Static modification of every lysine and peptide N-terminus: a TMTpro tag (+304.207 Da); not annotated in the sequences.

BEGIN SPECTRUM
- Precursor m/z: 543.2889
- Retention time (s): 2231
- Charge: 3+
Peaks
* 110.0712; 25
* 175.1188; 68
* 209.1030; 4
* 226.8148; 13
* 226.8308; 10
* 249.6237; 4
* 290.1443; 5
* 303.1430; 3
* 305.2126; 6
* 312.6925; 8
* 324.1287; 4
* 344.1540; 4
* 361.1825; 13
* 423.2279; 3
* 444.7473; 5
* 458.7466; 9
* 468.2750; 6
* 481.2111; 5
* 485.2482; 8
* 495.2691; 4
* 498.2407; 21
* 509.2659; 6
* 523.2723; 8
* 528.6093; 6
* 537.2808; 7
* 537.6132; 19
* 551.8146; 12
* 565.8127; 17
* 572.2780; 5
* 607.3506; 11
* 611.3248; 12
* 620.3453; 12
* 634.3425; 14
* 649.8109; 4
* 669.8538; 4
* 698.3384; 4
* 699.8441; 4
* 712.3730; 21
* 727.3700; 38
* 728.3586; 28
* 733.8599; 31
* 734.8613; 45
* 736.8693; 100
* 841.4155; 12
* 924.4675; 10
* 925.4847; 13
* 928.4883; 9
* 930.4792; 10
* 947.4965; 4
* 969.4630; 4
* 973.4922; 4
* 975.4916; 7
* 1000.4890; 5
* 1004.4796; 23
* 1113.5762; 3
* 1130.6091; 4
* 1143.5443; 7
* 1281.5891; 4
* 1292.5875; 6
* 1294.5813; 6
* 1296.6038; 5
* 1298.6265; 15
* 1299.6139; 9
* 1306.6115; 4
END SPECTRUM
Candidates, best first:
1. YRYETLHADR, probability 0.99
Modified residues: only the fixed ones | Precursor error: +0.6 ppm | Share of listed intensity explained: 49% | Bond coverage: 9 of 9 | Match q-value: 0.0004 | Observed mass: 1626.845 Da | Stretches of unproven order: none
Marked peaks:
175.1188	y1
727.3700	b9(2+)
110.0712	imm(H)
1004.4796	y8
498.2407	y4
712.3730	y6
537.6132	precursor-NH3(3+)
565.8127	b6(2+)
634.3425	b7(2+)
361.1825	y3
611.3248	y5
841.4155	y7
607.3506	b2-NH3
458.7466	b4(2+)
312.6925	b2(2+)
537.2808	precursor-H2O(3+)
1143.5443	y9-NH3
305.2126	cleaved tag
468.2750	b1
509.2659	b5(2+)
572.2780	y9-NH3(2+)
481.2111	y4-NH3
290.1443	y2
1000.4890	b5-NH3
209.1030	int HA
249.6237	y4(2+)
669.8538	b8(2+)
344.1540	y3-NH3
1130.6091	b6
324.1287	int HAD
1113.5762	b6-NH3

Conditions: For digestion, trypsin was used. Note that the instrument was Orbitrap Fusion Lumos.